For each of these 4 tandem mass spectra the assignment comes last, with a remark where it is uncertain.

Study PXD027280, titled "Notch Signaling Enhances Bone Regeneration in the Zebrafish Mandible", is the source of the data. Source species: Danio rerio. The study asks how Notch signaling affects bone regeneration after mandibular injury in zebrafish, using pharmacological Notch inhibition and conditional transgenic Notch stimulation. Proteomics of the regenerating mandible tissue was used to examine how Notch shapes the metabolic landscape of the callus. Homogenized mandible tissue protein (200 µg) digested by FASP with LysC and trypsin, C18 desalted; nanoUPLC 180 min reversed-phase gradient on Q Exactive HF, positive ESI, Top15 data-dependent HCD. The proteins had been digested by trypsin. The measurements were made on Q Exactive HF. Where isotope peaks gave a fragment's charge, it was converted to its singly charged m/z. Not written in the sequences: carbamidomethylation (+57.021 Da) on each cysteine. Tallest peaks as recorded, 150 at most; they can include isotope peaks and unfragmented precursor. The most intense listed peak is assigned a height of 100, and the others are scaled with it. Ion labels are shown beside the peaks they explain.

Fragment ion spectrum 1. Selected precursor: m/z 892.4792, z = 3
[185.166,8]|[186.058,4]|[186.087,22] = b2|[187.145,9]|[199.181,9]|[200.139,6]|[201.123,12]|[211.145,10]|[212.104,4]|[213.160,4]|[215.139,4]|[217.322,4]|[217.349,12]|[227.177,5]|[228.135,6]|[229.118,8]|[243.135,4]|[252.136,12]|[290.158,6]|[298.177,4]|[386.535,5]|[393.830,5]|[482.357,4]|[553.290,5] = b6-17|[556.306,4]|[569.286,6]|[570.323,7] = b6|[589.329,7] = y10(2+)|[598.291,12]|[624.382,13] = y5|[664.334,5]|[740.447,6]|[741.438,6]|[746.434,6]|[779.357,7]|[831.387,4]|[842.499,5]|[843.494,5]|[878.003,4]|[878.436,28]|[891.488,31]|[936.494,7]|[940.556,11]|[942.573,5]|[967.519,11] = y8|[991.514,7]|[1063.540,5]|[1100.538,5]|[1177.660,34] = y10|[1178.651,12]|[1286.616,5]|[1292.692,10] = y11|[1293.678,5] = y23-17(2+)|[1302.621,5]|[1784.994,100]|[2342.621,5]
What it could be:
1) ANISALVQNVQMIDPILDDLNLHK with an M+1 precursor 0.85

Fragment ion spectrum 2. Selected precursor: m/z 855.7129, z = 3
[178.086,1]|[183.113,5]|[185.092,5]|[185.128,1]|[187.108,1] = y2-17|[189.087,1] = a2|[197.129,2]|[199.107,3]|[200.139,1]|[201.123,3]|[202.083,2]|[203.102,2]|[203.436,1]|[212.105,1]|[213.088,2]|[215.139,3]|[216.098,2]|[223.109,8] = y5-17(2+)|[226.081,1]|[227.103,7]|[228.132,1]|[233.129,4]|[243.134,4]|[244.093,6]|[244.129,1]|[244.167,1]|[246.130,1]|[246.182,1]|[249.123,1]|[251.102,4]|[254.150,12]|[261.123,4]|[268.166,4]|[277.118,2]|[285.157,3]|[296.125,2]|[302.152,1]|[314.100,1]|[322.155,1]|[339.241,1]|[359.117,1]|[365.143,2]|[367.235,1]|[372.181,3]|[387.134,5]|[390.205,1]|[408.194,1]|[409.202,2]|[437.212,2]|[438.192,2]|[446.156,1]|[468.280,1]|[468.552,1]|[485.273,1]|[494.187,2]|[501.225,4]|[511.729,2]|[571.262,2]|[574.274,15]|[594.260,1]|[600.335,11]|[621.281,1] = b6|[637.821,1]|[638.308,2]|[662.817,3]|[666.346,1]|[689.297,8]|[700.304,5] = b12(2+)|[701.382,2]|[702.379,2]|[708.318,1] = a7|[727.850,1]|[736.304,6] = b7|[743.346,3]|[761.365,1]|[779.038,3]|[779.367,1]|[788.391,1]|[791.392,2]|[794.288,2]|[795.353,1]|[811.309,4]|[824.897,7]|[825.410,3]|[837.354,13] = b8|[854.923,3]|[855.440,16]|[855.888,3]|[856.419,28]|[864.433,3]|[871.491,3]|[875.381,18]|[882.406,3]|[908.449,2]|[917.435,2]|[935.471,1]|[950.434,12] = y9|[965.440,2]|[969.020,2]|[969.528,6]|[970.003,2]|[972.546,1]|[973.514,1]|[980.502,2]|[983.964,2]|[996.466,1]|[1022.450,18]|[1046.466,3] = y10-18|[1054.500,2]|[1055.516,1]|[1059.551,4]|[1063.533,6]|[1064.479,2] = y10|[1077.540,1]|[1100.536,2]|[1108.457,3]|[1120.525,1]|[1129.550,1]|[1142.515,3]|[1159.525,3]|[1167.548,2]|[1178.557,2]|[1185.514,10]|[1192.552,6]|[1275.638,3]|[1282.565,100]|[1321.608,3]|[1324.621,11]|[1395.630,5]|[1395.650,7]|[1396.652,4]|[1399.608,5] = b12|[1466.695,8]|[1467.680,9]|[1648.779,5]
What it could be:
1) TDGFSLDTCRVM[+15.9949]VNLMDESGNGK with an M+3 precursor 0.40
2) TDGFSLDTCRVM[+15.9949]VN[+0.9840]LMDESGNGK with an M+2 precursor 0.05
Either deamidation, or the instrument picked a heavier isotope.

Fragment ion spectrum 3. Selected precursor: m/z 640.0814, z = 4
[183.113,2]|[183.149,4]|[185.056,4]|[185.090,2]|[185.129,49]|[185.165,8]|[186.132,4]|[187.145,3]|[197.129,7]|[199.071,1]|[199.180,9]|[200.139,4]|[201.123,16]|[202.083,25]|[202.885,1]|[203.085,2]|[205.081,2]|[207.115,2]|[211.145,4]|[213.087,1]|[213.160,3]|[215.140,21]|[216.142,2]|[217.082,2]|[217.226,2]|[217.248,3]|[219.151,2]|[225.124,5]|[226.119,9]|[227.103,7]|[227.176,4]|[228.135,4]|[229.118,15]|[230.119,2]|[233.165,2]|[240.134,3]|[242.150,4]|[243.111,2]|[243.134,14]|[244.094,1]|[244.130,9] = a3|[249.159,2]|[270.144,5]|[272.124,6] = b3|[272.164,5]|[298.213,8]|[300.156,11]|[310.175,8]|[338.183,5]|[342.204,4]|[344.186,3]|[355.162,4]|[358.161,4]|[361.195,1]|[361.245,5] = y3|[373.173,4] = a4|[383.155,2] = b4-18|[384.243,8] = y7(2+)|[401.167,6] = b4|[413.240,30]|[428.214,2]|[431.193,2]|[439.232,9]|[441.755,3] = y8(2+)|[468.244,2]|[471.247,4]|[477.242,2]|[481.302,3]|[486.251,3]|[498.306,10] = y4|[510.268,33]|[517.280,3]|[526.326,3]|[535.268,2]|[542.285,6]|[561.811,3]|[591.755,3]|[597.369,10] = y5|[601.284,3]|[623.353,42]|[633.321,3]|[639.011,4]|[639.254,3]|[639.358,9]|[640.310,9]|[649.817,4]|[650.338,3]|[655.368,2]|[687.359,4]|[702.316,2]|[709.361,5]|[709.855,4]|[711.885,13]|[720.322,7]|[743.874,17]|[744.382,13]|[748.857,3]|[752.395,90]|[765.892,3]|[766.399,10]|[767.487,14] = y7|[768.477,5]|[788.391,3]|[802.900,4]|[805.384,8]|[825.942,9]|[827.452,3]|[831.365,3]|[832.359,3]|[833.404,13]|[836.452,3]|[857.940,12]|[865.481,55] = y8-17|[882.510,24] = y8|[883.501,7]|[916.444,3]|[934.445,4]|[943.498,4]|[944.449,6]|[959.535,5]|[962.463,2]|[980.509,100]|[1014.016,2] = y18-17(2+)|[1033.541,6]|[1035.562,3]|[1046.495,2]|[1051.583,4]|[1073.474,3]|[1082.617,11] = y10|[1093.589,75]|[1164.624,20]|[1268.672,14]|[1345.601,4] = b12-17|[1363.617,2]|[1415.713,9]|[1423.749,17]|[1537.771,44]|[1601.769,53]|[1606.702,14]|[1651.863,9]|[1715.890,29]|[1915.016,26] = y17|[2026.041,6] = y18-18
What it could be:
1) N[+0.9840]GVEIEPSDKYEITVDGLVHTLK 0.75

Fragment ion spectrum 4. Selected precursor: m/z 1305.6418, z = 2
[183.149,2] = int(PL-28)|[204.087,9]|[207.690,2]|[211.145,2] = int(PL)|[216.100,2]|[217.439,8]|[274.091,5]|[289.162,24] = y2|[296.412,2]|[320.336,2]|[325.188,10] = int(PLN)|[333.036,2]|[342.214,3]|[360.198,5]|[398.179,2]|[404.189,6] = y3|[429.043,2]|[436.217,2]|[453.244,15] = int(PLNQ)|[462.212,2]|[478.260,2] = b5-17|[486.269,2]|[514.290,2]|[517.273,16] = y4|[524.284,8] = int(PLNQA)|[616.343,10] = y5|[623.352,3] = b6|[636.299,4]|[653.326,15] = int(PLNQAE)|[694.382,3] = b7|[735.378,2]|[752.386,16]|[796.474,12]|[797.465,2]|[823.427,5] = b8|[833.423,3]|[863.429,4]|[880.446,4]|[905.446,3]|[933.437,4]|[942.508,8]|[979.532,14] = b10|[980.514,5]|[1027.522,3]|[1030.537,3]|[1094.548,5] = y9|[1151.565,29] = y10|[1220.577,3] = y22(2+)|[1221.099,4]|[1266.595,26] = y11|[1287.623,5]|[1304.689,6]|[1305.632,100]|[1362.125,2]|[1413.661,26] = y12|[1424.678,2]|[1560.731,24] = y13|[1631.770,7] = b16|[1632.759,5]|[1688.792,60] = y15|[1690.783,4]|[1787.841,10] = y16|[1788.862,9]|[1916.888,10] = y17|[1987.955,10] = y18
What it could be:
1) AVPLNQAEVGAFFN[+0.9840]GDSYLVLDNR 0.99